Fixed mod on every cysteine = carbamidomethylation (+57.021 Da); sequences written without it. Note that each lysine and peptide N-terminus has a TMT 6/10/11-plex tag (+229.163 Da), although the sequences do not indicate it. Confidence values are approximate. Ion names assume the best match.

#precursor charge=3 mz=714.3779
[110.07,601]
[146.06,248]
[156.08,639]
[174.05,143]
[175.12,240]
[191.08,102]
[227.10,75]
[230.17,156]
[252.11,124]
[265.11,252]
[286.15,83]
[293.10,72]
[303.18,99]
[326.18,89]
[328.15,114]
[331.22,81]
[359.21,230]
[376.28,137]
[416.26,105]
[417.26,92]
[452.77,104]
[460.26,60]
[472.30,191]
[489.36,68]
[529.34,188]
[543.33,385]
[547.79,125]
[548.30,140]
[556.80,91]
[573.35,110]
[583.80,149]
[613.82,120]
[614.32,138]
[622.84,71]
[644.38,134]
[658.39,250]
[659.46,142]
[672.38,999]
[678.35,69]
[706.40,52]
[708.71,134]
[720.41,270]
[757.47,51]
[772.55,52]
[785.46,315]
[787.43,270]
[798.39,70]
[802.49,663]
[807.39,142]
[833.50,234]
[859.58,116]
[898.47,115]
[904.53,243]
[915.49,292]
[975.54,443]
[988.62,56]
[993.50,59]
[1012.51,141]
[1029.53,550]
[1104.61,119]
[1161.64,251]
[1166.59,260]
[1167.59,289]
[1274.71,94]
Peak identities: 175.12 y1 +R | 303.18 y2 +Q | 416.26 y3 +L | 529.34 y4 +L | 658.39 y5 +E | 787.43 y6 +E | 915.49 y7 +Q | 1029.53 y8 +N | 1166.59 y9 +H | 583.80 y9++ | 359.21 b1 +E | 472.30 b2 +L | 543.33 b3 +A | 672.38 b4 +E | 785.46 b5 +L | 556.80 b7++ +W[+3.9949]H | 613.82 b8++ +N | 286.15 y2-NH3 | 898.47 y7-NH3 | 1012.51 y8-NH3 | 547.79 b7-H2O++ | 331.22 a1 | 644.38 a4 | 757.47 a5 | 708.71 p-NH3+++ | 252.11 int. HN | 110.07 immonium H | 230.17 tag ion | 548.30 b7-H2O++ isotope | 1167.59 y9 isotope
Match: ELAELW[+3.9949]HNQEELLQR
Reliability: 0.90
Lower-ranked matches: none found
Theoretical neutral mass: 2140.1116 Da | Error: +0.1 ppm | Intensity explained: 55% | Bond coverage: 14 of 14 | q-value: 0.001 | Protein match: Enhancer of mRNA-decapping protein 4 (Edc4, Q3UJB9) | Position in protein: 965-979 | Protein's organism: Mus musculus | Neutral mass: 2140.112 Da | Stretches of unproven order: none

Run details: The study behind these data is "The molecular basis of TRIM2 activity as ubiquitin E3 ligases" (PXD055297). The study covers Homo sapiens and Mus musculus. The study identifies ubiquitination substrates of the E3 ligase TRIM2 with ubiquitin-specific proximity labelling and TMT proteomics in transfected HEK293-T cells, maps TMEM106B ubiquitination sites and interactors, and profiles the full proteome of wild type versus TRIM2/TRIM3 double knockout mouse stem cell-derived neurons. Recorded for this sample: method: TMT isobaric labelling, high pH reversed-phase fractionation, nanoLC-MS/MS DDA; fraction: fraction 11. Proteolysis was carried out with trypsin. The fragmentation method was HCD.